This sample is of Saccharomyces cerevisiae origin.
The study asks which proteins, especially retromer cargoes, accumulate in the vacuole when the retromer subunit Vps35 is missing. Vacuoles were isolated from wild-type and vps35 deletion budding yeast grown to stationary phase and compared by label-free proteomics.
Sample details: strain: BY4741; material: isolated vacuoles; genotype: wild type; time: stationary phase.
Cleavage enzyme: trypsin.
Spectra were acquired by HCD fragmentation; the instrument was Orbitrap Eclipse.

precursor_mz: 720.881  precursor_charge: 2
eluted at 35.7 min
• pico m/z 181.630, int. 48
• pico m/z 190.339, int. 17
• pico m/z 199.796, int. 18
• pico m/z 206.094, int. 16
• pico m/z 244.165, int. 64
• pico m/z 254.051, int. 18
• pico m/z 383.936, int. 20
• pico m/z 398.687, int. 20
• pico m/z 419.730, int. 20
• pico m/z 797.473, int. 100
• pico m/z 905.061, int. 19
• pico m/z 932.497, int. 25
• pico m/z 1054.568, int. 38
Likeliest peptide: LGSEEQPEITIPK
Assignment confidence: 0.90
Share of listed intensity explained: 48%
Bond coverage: 3 of 12
Organism: Saccharomyces cerevisiae
Explained peaks:
- y(2), 244.17
- y(7), 797.47
- y(9), 1054.57